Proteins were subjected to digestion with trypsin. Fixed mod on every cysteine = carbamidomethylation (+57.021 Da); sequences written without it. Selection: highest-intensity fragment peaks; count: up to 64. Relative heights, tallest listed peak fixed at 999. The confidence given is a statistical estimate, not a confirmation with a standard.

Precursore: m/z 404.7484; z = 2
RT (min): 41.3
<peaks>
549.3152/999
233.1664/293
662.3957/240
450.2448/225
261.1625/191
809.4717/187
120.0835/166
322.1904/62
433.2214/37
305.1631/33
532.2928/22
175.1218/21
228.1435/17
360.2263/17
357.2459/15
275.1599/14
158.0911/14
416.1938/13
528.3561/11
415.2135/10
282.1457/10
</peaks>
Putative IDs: {"(pyro)-QAVAVPLK": "fairly confident"}
Formula: C38H65N9O10 | Theoretical neutral mass: 807.4854 Da | Error: -3.9 ppm | Explained intensity: 50% | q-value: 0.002 | Order taken from the database: Q1-V3, A4-V5
Fragment assignments: 549.32 is b6+ | 662.40 is b7+ | 532.29 is b6-NH3+ | 357.25 is y3+ | 282.15 is b3+